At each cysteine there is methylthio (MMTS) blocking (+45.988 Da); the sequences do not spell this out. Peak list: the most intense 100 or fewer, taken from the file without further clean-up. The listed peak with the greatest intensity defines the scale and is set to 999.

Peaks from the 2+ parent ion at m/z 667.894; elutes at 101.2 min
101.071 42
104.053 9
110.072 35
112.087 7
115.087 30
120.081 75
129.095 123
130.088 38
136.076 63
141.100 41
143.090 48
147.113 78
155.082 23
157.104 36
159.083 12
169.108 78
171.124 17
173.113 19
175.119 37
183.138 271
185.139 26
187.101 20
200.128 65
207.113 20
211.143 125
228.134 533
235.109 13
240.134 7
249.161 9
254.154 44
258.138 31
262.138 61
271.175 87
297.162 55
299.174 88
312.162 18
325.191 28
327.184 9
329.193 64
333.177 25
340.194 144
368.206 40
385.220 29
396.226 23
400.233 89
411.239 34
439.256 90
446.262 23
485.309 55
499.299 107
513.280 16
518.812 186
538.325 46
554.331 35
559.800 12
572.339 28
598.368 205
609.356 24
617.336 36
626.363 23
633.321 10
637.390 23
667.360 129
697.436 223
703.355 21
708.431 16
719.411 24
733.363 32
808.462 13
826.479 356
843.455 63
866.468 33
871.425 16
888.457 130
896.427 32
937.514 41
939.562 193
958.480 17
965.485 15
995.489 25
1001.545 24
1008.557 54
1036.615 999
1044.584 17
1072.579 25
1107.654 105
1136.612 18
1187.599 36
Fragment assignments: y(1) +R = 175.119 | y(3) +GP = 329.193 | y(4) +A = 400.233 | y(5) +V = 499.299 | y(6) +V = 598.368 | y(7) +V = 697.436 | y(8) +E = 826.479 | y(9) +L = 939.562 | y(10) +P = 1036.615 | y(10) 2+ = 518.812 | y(11) +A = 1107.654 | y(11) 2+ = 554.331 | b(3) +AGV = 228.134 | b(4) +A = 299.174 | b(5) +P = 396.226 | y(8)-H2O = 808.462 | b(8)-H2O = 719.411 | a(2) = 101.071 | a(4) = 271.175 | internal GP = 155.082 | internal PL = 211.143 | internal PLEV = 439.256 | internal PLEVV = 538.325 | internal PLEVVV = 637.390 | immonium R-NH3 = 112.087
Candidates, best first:
  AGVAPLEVVVAGPR (prob. 99%)
PTMs: none; Molecular formula: C60H103N17O17; Theoretical neutral mass: 1333.7718 Da; Backbone bonds with an ion: 10 of 13; Neutral mass: 1333.773 Da; Order not shown by the fragments: A1-V3, G12-P13

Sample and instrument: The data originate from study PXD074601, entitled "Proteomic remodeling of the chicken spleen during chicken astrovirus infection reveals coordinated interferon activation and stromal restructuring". The sample was sourced from Gallus gallus. Conditions of this sample: strain: specific-pathogen-free White Leghorn; material: spleen; time: 4 days post-infection. The digestion used trypsin. For these measurements the instrument was Q Exactive.